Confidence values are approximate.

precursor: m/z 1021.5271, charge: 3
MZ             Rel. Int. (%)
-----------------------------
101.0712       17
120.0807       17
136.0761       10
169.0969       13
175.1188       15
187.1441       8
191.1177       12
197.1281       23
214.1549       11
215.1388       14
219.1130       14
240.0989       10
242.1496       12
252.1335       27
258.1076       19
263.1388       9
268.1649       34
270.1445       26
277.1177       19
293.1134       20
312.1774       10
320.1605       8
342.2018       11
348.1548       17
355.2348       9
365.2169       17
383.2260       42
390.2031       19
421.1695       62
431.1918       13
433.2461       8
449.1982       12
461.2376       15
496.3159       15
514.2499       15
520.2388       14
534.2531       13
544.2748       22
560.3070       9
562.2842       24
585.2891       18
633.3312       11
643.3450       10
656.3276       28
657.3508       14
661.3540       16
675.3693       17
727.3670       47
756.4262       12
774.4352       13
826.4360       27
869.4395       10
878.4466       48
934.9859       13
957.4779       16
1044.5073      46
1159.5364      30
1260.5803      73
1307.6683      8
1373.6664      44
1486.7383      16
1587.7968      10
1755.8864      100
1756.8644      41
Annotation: 1755.8864 y17; 1260.5803 y12; 421.1695 int YEQ; 878.4466 y17++; 727.3670 y7; 1044.5073 y10; 1373.6664 y13; 383.2260 int IPAT; 268.1649 b3-H2O; 1159.5364 y11; 656.3276 y6; 252.1335 int PAT-H2O; 826.4360 y8; 270.1445 int PAT; 562.2842 b5; 197.1281 b2-H2O; 544.2748 b5-H2O; 293.1134 int YE; 258.1076 int EQ; 277.1177 int FE; 390.2031 int FEL; 585.2891 y5; 120.0807 imm(F); 101.0712 imm(Q); 348.1548 int AFE; 675.3693 b6; 1486.7383 y14; 957.4779 y9; 514.2499 y4; 175.1188 y1; 496.3159 int PATLI; 461.2376 int AFEL; 215.1388 b2; 520.2388 int VYEQ; 219.1130 int AF; 169.0969 int PA; 774.4352 b7; 934.9859 y18++; 534.2531 int YEQI; 756.4262 b7-H2O; 242.1496 int QI; 191.1177 int AF-CO; 342.2018 int ELV; 214.1549 int QI-CO; 312.1774 y2; 1587.7968 y15; 869.4395 y17-H2O++; 136.0761 imm(Y); 240.0989 int EQ-H2O; 263.1388 int VY; 320.1605 int TAF; 187.1441 a2; 433.2461 b4
Match: LTAFELVYEQIPATLITDSMVAAAMAHR
Assignment confidence: secure, 99%
Formula: C137H220N34O41S2; Calculated mass: 3061.5617 Da; Matched intensity: 88%; Backbone bonds with an ion: 21 of 27; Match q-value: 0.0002; From protein: Methylthioribose-1-phosphate isomerase (MRI1, Q9BV20); Protein positions: 211-238; Taxon: Homo sapiens; Neutral mass: 3061.559 Da; Order taken from the database: L1-T2, A3-F4, Y8-Q10, P12-A13, M25-A26

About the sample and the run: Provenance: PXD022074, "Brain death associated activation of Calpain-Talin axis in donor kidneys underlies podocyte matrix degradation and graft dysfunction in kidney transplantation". Material from Homo sapiens was analysed. Experimental condition: run type: fraction series; material: kidney cortex biopsy, pooled; fraction: gel slice 15. Enzymatic digestion was performed using trypsin. Acquisition instrument: Q Exactive HF.